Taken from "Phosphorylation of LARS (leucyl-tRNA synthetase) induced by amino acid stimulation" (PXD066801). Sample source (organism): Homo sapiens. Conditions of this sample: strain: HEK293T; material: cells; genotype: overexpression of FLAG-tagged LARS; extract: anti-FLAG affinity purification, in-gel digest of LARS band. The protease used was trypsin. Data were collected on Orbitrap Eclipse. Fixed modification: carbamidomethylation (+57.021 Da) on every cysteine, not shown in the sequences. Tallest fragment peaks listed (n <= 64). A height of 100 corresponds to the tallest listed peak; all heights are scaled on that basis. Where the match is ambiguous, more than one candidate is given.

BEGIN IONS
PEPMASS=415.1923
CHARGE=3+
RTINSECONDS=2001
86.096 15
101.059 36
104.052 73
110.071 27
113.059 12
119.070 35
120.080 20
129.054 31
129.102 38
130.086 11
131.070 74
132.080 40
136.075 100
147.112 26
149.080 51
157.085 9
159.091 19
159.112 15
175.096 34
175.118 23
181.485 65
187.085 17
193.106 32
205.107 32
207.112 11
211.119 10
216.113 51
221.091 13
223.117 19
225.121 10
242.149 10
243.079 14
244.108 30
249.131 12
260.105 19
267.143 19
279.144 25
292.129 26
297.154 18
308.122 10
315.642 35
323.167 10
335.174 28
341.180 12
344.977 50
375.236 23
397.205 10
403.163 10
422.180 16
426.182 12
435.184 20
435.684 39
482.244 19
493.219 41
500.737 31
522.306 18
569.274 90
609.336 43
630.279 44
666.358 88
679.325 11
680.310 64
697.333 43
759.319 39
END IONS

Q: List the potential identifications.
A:
- GWLQEHACSR (secure)

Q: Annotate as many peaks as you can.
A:
m/z 175.118: y1 +R
m/z 422.180: y3 +CS
m/z 493.219: y4 +A
m/z 630.279: y5 +H
m/z 315.642: y5^2
m/z 759.319: y6 +E
m/z 500.737: y8^2 +LQ
m/z 244.108: b2 +GW
m/z 435.184: y7-H2O^2
m/z 435.684: y7-NH3^2
m/z 216.113: a2
m/z 86.096: immonium L/I
m/z 110.071: immonium H
m/z 159.091: immonium W

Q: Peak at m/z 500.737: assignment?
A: That's y8^2 at m/z 500.737, in other words the last 8 residues (LQEHACSR), charge 2+.